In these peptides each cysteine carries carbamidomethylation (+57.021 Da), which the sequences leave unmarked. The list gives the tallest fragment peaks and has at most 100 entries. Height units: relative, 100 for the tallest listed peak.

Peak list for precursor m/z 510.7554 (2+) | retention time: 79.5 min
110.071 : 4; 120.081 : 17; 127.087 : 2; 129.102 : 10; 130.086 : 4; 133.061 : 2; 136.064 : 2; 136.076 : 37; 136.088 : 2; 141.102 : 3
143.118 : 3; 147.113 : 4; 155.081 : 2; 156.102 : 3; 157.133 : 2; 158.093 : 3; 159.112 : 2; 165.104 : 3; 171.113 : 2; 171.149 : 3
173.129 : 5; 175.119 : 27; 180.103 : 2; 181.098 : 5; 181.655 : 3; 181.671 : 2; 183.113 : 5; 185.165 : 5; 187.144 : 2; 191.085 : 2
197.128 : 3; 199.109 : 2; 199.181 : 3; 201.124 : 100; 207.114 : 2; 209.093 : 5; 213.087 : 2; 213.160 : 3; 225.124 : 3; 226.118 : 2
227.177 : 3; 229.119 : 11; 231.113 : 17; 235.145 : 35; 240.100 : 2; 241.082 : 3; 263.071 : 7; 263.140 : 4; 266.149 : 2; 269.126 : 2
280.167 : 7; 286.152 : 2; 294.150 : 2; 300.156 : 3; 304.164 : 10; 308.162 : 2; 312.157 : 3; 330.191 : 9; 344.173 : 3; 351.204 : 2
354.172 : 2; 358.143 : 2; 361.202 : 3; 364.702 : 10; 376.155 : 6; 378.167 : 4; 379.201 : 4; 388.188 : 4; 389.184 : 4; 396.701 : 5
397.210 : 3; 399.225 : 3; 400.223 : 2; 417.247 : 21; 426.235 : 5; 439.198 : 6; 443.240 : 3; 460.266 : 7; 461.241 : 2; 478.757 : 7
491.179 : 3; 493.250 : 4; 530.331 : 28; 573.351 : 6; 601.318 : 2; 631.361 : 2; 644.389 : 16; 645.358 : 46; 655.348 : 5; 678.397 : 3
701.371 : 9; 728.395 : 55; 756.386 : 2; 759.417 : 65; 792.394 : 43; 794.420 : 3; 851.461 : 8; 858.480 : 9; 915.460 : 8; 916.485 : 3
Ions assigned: 175.119 -> y_1, 304.164 -> y_2, 417.247 -> y_3, 530.331 -> y_4, 645.358 -> y_5, 792.394 -> y_6, 396.701 -> y_6++, 229.119 -> b_2, 376.155 -> b_3, 491.179 -> b_4, 158.093 -> y_1-NH3, 286.152 -> y_2-H2O, 400.223 -> y_3-NH3, 728.395 -> y_6-CH4SO, 364.702 -> y_6-CH4SO++, 388.188 -> y_6-NH3++, 312.157 -> b_3-CH4SO, 358.143 -> b_3-H2O, 201.124 -> a_2, 478.757 -> p-CH4SO++
Candidates, best first: {"DIM[+15.9949]DLLER": 0.99}
Elemental formula: C42H73N11O16S
Calculated mass: 1019.4957 Da
Precursor error: +0.5 ppm
Explained intensity: 46%
Backbone bonds with an ion: 6 of 7
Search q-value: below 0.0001
Source protein: Cell division ATP-binding protein FtsE (ftsE, O05779)
Neutral mass: 1019.496 Da

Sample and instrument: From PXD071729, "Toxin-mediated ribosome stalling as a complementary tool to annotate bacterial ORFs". The material is from Mycobacterium tuberculosis H37Rv. The proteins had been digested by trypsin. The experiment used Orbitrap Eclipse as its mass spectrometer.